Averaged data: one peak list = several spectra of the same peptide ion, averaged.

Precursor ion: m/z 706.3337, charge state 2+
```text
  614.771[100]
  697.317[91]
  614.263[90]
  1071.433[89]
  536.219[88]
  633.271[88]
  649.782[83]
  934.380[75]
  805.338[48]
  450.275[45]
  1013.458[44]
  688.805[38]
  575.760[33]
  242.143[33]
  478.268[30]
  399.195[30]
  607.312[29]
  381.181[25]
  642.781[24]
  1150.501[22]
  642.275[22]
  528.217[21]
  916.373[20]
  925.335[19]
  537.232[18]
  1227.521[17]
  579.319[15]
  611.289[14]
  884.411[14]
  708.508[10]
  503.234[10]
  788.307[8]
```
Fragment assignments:
y(3)+: 399.195
y(6)+: 805.338
y(7)+: 934.380
y(8)+: 1071.433
y(8)++: 536.219
y(10)+: 1227.521
y(10)++: 614.263
y(11)++: 649.782
b(3)+: 242.143
b(5)+: 478.268
b(6)+: 607.312
b(8)+: 884.411
b(9)+: 1013.458
b(10)+: 1150.501
b(10)++: 575.760
b(11)++: 633.271
y(3)-H2O+: 381.181
y(6)-NH3+: 788.307
y(7)-H2O+: 916.373
a(5)+: 450.275
a(6)+: 579.319
parent-H2O++: 697.317
y(10)++ 13C: 614.771
Rank 1: LAGVHENYEHDK
Probability: 99%
PTMs: none
Elemental formula: C61H90N18O21
Intensity explained: 86%
Backbone bonds with an ion: 10 of 11

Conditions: The sample comes from Zea mays. Acquired with CID fragmentation.